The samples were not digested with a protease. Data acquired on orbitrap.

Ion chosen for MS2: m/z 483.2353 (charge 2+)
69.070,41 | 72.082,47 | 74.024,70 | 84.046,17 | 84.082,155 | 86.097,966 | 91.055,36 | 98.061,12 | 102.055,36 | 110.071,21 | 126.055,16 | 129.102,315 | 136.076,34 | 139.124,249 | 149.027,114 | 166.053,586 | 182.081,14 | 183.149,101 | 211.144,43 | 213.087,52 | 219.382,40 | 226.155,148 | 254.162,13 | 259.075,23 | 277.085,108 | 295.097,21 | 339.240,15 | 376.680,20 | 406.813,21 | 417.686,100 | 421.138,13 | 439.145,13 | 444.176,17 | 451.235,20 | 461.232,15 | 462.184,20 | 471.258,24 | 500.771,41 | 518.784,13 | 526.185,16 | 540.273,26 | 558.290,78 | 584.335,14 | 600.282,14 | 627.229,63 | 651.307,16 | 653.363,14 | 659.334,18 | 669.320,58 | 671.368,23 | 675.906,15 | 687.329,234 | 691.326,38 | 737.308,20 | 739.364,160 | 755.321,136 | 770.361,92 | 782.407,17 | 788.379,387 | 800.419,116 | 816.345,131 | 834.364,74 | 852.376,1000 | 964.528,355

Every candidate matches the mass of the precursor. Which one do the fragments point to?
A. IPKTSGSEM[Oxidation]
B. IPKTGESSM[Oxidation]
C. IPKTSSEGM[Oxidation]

Answer: A, IPKTSGSEM[Oxidation]. b and y ions with a match: 12 for A, 8 for B and 9 for C.

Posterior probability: 99%
Peak identities:
852.376 y8+
86.097 imm(L/I)
166.053 y1+
788.379 y8-CH4SO+
84.082 imm(K-NH3)
226.155 int. PK
755.321 y7+
800.419 b8+
277.085 y2-H2O+
183.149 a2+
417.686 y8-H2O++
558.290 int. PKTSGS
834.364 y8-H2O+
627.229 y6+
211.144 b2+
691.326 y7-CH4SO+
102.055 imm(E)
471.258 int. PKTSG
671.368 b7+
295.097 y2+
462.184 y5-CH4SO+
737.308 y7-H2O+
451.235 p-CH4SO++
84.046 imm(E-H2O)
782.407 b8-H2O+
526.185 y5+
339.240 b3+
584.335 b6+
653.363 b7-H2O+
439.145 y4+
421.138 y4-H2O+